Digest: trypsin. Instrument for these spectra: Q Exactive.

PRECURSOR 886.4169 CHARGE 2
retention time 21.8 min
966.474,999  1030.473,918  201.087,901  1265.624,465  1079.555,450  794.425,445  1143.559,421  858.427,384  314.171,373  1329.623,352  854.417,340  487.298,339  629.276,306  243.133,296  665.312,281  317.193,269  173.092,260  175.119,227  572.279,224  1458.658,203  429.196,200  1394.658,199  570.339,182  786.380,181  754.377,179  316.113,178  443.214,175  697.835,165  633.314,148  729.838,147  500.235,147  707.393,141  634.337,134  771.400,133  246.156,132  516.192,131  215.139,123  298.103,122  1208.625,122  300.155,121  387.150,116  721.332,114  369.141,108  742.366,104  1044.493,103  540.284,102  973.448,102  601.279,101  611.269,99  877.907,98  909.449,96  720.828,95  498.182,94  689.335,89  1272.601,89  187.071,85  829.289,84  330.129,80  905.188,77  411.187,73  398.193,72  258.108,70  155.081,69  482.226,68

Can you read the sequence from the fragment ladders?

Given a precursor m/z of 886.4169 and a charge of 2+, the neutral mass equals 1770.819 Da.

The y ladder begins at 19.018 (water plus a proton) and is read from the C-terminus:
y1 175.119: +156.101 = R
y2 246.156: +71.037 = A
y3 317.193: +71.037 = A
y5 487.298: +170.105 = a gap (could be A + V, or G + L/I, in either order)
y6 634.337: +147.039 = M(+15.99)
y7 771.400: +137.063 = H
y8 858.427: +87.027 = S
y9 973.448: +115.021 = D
y10 1030.473: +57.025 = G
y11 1143.559: +113.086 = L/I
y12 1272.601: +129.042 = E
y13 1329.623: +57.022 = G
y14 1458.658: +129.035 = E
Interval from the last y ion to the full peptide (MH+): 313.17 = a gap (residues unknown)

b series | from N-terminus | start H+ (1.007):
b2 201.087: +200.080 = a gap (could be A + E, or C + P, in either order)
b3 314.171: +113.084 = L/I
b4 443.214: +129.043 = E
b5 500.235: +57.021 = G
b6 629.276: +129.041 = E
b7 742.366: +113.090 = L/I

The steps fix (200.080 Da)LEGELGDSHM[+15.9949](170.105 Da)AAR, where a mass stands for residues that they leave open. Each L may be isoleucine.

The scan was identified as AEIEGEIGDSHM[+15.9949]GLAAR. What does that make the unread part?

The gap of 200.080 is AE, calculated 200.080.
The gap of 170.105 is GL, calculated 170.106.
The whole peptide comes to 1770.821 Da, against 1770.819 measured.

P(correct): 99%
Fragment annotation:
966.474 → y10-64
1030.473 → y10
201.087 → b2
1265.624 → y13-64
1079.555 → y11-64
794.425 → y8-64
1143.559 → y11
858.427 → y8
314.171 → b3
1329.623 → y13
854.417 → prec-64^2
487.298 → y5
629.276 → b6
243.133 → int EI
665.312 → y13^2
317.193 → y3
173.092 → a2
175.119 → y1
572.279 → y11^2
1458.658 → y14
429.196 → int EIEG
1394.658 → y14-64
570.339 → y6-64
786.380 → y15^2
754.377 → y15-64^2
316.113 → int EGE
443.214 → b4
697.835 → y14-64^2
633.314 → y13-64^2
729.838 → y14^2
500.235 → b5
707.393 → y7-64
634.337 → y6
771.400 → y7
246.156 → y2
215.139 → int EI-28
298.103 → int EGE-18
300.155 → int IEG
721.332 → y14-18^2+i
742.366 → b7
540.284 → y11-64^2
973.448 → y9
601.279 → a6
611.269 → b6-18
877.907 → prec-17^2
909.449 → y9-64
720.828 → y14-18^2
1272.601 → y12
187.071 → int EG
482.226 → b5-18